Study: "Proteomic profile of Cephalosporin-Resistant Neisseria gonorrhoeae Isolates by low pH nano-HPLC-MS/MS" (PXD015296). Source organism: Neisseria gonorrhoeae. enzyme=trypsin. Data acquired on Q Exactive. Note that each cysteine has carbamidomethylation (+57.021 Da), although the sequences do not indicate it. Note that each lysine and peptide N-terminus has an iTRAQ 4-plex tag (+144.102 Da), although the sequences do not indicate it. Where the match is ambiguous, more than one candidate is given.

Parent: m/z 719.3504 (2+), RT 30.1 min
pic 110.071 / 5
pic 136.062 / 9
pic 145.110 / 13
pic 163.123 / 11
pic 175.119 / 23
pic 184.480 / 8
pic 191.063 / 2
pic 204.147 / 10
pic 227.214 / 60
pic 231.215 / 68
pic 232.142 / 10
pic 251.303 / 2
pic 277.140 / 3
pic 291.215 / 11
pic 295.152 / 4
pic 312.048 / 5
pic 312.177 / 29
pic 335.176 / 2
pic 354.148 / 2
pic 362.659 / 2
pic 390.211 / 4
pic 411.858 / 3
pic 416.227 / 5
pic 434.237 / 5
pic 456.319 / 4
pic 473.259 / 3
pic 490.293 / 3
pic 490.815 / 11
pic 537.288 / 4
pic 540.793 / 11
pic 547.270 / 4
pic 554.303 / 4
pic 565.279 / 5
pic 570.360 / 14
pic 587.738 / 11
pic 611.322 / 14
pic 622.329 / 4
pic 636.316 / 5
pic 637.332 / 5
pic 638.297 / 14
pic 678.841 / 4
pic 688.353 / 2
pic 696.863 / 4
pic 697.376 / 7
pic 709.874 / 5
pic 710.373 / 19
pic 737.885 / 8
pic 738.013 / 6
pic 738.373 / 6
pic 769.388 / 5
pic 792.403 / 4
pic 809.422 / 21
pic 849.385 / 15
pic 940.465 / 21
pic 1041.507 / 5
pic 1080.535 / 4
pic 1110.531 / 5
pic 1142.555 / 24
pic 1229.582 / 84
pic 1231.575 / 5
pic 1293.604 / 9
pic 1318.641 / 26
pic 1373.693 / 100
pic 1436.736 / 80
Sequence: STTMATM(+15.99)LEHR, probability 0.90
Molecular formula: C55[13C]3H100N17[15N]O20S2
Theoretical neutral mass: 1436.6874 Da
Mass error: -0.8 ppm
Intensity explained: 19%
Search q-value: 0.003
Peak annotations: Imm-H 110.071, whole tag 145.110, y1 175.119, a1 204.147, b1 232.142, y2-NH3 295.152, y2 312.177, b3-H2O 416.227, b3 434.237, b4-H2O 547.270, y4 554.303, b4 565.279, b5 636.316, y7-CH4SO 809.422, y8-CH4SO 940.465